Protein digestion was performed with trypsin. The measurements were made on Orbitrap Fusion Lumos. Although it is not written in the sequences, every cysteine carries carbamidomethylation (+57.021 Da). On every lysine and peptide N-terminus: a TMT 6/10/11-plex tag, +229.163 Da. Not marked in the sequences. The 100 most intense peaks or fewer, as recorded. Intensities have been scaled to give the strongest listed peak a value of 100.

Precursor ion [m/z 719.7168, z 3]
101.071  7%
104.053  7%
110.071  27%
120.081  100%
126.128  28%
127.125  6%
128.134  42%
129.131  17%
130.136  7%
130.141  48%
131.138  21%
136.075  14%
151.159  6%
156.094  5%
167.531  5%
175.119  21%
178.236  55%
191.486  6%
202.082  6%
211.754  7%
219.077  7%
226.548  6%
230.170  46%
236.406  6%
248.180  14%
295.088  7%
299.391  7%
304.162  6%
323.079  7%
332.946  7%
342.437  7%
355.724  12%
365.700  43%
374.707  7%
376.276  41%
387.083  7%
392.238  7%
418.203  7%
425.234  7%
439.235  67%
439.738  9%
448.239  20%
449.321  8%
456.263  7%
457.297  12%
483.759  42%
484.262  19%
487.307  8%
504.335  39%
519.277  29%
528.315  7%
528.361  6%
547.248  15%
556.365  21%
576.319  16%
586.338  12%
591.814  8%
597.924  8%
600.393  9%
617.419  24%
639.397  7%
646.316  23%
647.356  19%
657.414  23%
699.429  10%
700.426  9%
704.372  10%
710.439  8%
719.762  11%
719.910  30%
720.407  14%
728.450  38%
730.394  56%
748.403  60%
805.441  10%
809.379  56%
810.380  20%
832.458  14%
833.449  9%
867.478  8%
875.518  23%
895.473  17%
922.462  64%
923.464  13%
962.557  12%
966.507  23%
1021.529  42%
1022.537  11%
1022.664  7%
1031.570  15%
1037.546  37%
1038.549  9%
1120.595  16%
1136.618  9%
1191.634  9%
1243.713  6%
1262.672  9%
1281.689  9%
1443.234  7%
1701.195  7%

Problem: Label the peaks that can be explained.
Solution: {"120.081": "imm. F", "126.128": "reporter", "127.125": "reporter", "128.134": "reporter", "129.131": "reporter", "130.136": "reporter", "130.141": "reporter", "131.138": "reporter", "136.075": "imm. Y", "175.119": "y1", "230.170": "intact tag", "304.162": "y2", "418.203": "y3", "547.248": "y4", "576.319": "b4", "646.316": "y5", "647.356": "b5", "720.407": "a6", "730.394": "b6-H2O", "748.403": "b6", "809.379": "y6", "810.380": "y6 13C", "867.478": "a7", "895.473": "b7", "922.462": "y7", "923.464": "y7 13C", "966.507": "b8", "1021.529": "y8", "1022.537": "y8 13C", "1037.546": "b9", "1038.549": "b9 13C", "1120.595": "y9", "1136.618": "b10", "1191.634": "y10", "1262.672": "y11"}

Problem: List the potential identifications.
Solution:
* GSTTATFAAVVLYVENER (confidence 99%)